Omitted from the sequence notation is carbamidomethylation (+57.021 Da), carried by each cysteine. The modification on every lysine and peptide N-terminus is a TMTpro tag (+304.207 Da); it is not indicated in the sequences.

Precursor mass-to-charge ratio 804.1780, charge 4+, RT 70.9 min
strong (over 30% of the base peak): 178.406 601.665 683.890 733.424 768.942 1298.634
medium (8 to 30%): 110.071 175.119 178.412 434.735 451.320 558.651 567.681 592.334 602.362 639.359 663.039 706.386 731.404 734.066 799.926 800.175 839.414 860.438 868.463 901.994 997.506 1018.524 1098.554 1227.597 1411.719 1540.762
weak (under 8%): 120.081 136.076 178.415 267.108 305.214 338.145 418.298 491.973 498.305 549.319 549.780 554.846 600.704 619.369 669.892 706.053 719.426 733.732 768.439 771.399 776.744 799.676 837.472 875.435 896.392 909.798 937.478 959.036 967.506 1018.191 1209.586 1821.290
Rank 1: KEELEEVAHELAETEHENTVLR (99%)
Calculated mass: 3212.6810 Da | Share of listed intensity explained: 67% | Organism: Homo sapiens | Residues the ladder does not order: K1-E3, N18-L21
Assignments:
y1	175.119
y5	602.362
y6	731.404
y7	868.463
y7^2+	434.735
y8	997.506
y9	1098.554
y9^2+	549.780
y10	1227.597
y11	1298.634
y12	1411.719
y13	1540.762
y14^2+	839.414
b3^2+	498.305
b4^2+	554.846
b5^2+	619.369
b6^2+	683.890
b7^2+	733.424
b8^2+	768.942
b9^2+	837.472
b9^3+	558.651
b10^2+	901.994
b10^3+	601.665
b11^3+	639.359
b12^3+	663.039
b13^3+	706.053
y10-H2O	1209.586
precursor-H2O^4+	799.676
precursor-NH3^4+	799.926
int(HE)	267.108
int(AHE)	338.145
Imm-H	110.071
intact tag	305.214
b13^3+ 13C	706.386
precursor-NH3^4+ 13C	800.175

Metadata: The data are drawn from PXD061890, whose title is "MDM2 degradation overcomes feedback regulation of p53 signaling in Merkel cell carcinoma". Taxon: Homo sapiens. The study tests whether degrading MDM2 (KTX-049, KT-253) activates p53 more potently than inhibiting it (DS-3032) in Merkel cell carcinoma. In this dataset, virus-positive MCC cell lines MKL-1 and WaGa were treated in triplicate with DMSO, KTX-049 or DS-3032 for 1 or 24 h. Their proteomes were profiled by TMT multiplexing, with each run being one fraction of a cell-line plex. Digest: trypsin. Setup: Orbitrap Fusion Lumos, HCD.